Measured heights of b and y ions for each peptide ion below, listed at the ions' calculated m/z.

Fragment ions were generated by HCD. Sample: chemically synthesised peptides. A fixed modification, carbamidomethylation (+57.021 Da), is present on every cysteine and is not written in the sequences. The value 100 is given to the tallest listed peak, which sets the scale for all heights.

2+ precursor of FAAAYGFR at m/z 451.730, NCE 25
175.119	2	y1
219.113	57	b2
271.640	2	y4 2+
290.150	22	b3
307.158	1	y5 2+
322.187	1	y2
342.677	2	y6 2+
361.187	5	b4
378.195	1	y7 2+
379.209	15	y3
524.250	1	b5
542.272	33	y4
581.272	1	b6
613.309	33	y5
684.346	100	y6
755.383	25	y7

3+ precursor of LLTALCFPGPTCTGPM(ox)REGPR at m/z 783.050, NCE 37
165.100	9	y3 2+
175.119	37	y1
227.175	100	b2
328.223	43	b3
329.193	80	y3
399.260	32	b4
458.236	16	y4
716.327	15	y13 2+
764.853	78	y14 2+
838.388	24	y15 2+
918.403	31	y16 2+
945.457	7	b17 2+
974.945	11	y17 2+
1010.464	9	y18 2+

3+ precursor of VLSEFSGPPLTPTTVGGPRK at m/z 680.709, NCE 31
147.113	6	y1
213.160	3	b2
307.193	3	y6 2+
357.716	4	y7 2+
400.267	2	y3
408.240	3	y8 2+
429.234	1	b4
456.767	60	y9 2+
507.291	18	y10 2+
514.310	34	y5
612.359	13	y12 2+
613.378	14	y6
663.335	3	b6
714.426	16	y7
815.473	14	y8
817.409	24	b8
912.526	100	y9
1013.574	14	y10
1027.546	8	b10
1126.658	2	y11
1128.594	7	b11
1223.711	6	y12

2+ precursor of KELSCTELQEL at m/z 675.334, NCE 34
132.102	50	y1
258.145	8	b2
261.145	13	y2
371.229	15	b3
389.203	7	y3
424.695	11	b7 2+
458.261	11	b4
481.237	4	b8 2+
609.787	5	b10 2+
618.292	15	b5
719.339	18	b6
848.382	100	b7
961.466	49	b8
1089.525	25	b9
1218.567	5	b10

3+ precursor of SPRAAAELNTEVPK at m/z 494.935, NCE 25
147.113	4	y1
185.092	1	b2
206.619	1	b4 2+
242.137	3	b5 2+
244.166	39	y2
277.656	7	b6 2+
287.166	3	y5 2+
341.193	1	b3
342.177	23	b7 2+
343.234	7	y3
344.187	3	y6 2+
398.719	10	b8 2+
400.729	5	y7 2+
412.230	2	b4
455.741	4	b9 2+
465.251	1	y8 2+
472.277	10	y4
483.267	19	b5
506.265	6	b10 2+
554.305	27	b6
570.786	3	b11 2+
573.324	27	y5
620.320	2	b12 2+
649.857	3	y12 2+
668.846	1	b13 2+
683.347	100	b7
687.367	56	y6
796.431	18	b8
800.451	13	y7
910.474	5	b9
929.494	2	y8
1011.522	1	b10
1140.564	2	b11

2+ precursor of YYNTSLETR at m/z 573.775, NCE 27
175.119	2	y1
276.167	8	y2
327.134	26	b2
353.690	1	y6 2+
405.209	6	y3
410.712	1	y7 2+
441.177	7	b3
492.243	3	y8 2+
518.293	10	y4
542.225	3	b4
605.325	25	y5
629.257	1	b5
706.373	28	y6
742.341	1	b6
820.416	100	y7
871.383	1	b7
983.479	14	y8